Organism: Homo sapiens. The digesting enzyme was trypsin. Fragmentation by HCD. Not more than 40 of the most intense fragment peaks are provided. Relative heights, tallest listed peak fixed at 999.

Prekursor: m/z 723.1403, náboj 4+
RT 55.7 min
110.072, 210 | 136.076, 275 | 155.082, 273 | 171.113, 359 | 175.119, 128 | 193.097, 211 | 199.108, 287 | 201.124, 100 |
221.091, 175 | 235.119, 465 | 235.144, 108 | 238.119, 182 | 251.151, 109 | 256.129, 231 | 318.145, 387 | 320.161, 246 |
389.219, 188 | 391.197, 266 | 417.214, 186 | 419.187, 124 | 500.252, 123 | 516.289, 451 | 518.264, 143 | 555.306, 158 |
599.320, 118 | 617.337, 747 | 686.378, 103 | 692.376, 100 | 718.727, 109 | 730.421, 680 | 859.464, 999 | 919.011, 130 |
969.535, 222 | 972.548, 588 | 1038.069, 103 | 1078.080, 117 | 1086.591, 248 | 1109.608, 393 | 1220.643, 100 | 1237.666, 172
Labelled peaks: 175.12 y1 +R, 516.29 y5, 730.42 y7 +IT, 859.46 y8 +E, 972.55 y9 +L, 1109.61 y10 +H, 555.31 y10(2+), 1237.67 y11 +Q, 919.01 y16(2+), 969.54 y17(2+) +T, 1038.07 y18(2+) +H, 692.38 y18(3+), 1086.59 y19(2+) +P, 199.11 b2 +TP, 256.13 b3 +G, 518.26 b5 +YV, 1220.64 y11-NH3, 1078.08 y19-NH3(2+), 238.12 b3-H2O, 500.25 b5-H2O, 599.32 b6-H2O, 171.11 a2, 155.08 int(PG), 193.10 int(GY-CO), 201.12 int(VT), 221.09 int(GY), 235.12 int(PH), 251.15 int(HL), 318.15 int(PGY), 320.16 int(GYV), 417.21 int(PGYV), 110.07 imm(H), 136.08 imm(Y)
Candidates, best first:
1. TPGYVVTPHTMNLLKQHLEITGGQVR | 99%
Calculated monoisotopic mass: 2888.5331 Da
Bond coverage: 14 of 25
Source protein: Glutamine--tRNA ligase (QARS1, P47897)
Neutral mass: 2888.532 Da